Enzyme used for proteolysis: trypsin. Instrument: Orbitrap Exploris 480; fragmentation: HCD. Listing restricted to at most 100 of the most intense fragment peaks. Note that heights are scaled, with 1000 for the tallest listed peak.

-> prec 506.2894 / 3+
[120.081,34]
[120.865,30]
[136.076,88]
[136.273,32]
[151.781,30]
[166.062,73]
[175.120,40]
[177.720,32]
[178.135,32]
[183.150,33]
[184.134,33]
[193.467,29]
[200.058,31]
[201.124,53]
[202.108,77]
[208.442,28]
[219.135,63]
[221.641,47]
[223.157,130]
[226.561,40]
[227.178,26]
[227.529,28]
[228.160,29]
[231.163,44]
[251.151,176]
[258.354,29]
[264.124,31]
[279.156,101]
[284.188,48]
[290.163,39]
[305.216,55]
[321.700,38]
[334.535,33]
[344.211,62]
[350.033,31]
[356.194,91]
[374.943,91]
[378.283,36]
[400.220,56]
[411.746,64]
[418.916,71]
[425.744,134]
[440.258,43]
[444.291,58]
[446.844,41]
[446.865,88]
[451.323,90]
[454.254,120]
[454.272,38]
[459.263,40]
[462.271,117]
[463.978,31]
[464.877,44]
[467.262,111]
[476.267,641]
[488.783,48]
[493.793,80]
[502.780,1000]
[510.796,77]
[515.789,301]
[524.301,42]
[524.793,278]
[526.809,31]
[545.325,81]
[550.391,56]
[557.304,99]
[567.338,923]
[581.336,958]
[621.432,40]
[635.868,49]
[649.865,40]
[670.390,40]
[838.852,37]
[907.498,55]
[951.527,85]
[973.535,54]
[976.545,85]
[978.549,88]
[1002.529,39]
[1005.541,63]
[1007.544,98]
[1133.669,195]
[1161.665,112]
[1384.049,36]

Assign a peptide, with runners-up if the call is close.
[+304.2071]-RPEYTPIHLS
P(correct): 0.99
Lower-ranked matches: none close

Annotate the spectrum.
136.076 (imm. Y); 201.124 (y(2)-H2O); 219.135 (y(2)); 231.163 (b(1)++); 305.216 (whole tag); 344.211 (b(3)++); 356.194 (y(3)); 425.744 (b(4)++); 467.262 (b(5)-H2O++); 476.267 (b(5)++); 515.789 (b(6)-H2O++); 524.793 (b(6)++); 581.336 (b(7)++); 649.865 (b(8)++); 670.390 (b(3)-NH3); 951.527 (b(5)); 1133.669 (a(7)); 1161.665 (b(7))

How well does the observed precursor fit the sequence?
The theoretical value, m/z 506.2863, yields a relative error of +6.2 ppm.

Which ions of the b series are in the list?
b1, b3, b4, b5, b6, b7 and b8.

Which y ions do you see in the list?
y2 and y3.

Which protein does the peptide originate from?
Calcipressin-1 (Rcan1, Q9JHG6), residues 242 to 251.